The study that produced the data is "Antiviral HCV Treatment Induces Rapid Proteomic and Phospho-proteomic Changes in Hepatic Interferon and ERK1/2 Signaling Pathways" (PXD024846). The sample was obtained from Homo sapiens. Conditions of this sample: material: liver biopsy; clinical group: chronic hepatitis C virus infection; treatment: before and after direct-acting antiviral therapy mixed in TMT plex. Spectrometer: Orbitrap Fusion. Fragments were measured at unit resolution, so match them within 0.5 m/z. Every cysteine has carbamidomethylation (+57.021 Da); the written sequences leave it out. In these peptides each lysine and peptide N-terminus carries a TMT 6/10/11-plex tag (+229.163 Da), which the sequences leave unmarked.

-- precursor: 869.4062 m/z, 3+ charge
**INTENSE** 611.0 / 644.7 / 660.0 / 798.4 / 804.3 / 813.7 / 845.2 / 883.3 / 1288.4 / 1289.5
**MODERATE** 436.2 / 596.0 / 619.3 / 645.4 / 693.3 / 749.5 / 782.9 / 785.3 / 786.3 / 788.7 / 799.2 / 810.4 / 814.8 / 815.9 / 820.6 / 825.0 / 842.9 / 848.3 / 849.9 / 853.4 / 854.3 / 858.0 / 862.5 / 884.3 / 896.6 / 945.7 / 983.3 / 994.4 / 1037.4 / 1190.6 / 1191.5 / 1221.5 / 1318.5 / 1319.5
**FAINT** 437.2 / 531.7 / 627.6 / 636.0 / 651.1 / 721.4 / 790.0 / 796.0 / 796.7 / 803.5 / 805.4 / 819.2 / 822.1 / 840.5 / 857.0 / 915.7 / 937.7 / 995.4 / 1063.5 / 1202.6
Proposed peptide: no confident match